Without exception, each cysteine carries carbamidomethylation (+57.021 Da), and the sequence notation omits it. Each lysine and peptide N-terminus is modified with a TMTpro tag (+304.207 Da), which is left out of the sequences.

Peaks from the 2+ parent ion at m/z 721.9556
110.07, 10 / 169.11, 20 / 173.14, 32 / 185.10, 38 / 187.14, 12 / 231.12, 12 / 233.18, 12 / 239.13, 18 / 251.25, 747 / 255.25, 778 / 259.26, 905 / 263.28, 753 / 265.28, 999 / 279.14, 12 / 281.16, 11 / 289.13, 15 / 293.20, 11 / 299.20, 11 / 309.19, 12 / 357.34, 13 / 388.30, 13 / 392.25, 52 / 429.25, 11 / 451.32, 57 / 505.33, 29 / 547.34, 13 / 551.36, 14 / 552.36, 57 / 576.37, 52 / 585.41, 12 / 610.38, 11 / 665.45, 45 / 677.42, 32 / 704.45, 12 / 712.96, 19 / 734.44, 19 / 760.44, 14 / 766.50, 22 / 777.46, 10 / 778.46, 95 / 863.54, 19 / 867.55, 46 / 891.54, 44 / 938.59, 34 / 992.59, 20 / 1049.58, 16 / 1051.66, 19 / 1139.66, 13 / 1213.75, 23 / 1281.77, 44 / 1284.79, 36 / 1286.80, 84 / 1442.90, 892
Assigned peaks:
y1 +K: 451.32
y2 +T: 552.36
y3 +L: 665.45
y4 +T: 766.50
y5 +T: 867.55
y6 +A: 938.59
y7 +L: 1051.66
b1 +S: 392.25
b2 +L: 505.33
b3 +A: 576.37
b4 +T: 677.42
b5 +T: 778.46
b6 +L: 891.54
b7 +T: 992.59
b5-18: 760.44
prec-18^2: 712.96
prec: 1442.90
Plausible peptides:
  SLATTLTK, probability 0.90
Mods: only the fixed ones | Formula: C52[13C]14H117N11[15N]4O19 | Calculated monoisotopic mass: 1441.9001 Da | Bond coverage: 7 of 7 | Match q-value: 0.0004 | Observed mass: 1441.897 Da

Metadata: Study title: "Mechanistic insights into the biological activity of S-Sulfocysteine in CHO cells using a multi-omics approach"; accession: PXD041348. Sample from Cricetulus griseus. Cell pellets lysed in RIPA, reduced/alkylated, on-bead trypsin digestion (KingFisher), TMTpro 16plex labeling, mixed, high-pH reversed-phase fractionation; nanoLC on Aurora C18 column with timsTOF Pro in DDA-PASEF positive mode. Digestion: trypsin. Instrument: timsTOF Pro.